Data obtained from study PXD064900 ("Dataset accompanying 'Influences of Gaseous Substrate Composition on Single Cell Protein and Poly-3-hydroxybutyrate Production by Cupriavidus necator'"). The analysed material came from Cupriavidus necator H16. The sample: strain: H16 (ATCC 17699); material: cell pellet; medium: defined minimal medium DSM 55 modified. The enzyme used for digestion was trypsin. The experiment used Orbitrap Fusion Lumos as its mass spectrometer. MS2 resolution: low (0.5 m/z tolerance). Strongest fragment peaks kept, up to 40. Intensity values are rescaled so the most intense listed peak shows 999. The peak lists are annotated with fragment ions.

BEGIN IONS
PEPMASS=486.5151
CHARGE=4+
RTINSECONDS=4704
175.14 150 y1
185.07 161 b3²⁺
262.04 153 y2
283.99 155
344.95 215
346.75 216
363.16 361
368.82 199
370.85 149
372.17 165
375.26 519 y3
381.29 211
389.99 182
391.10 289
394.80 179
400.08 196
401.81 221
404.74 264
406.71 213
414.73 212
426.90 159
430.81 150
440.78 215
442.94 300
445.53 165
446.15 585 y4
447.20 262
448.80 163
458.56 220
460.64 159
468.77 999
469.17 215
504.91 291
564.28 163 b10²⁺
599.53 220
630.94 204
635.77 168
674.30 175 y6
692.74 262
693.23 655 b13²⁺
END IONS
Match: [-17.0265]-QKEHKPLPADAADLALSR
Conf.: secure, 99%
Modifications: cyclisation to pyroglutamate on the N-terminus; Formula: C85H139N25O27; Monoisotopic mass: 1942.0272 Da; Precursor error: +2.1 ppm; Bonds covered: 8 of 17; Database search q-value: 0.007; Protein match: Succinate dehydrogenase flavoprotein subunit (sdhA, Q0K8F9); Location: 430-447; Organism: Cupriavidus necator; Observed mass: 1942.031 Da; Order not shown by the fragments: Q1-E3, H4-D10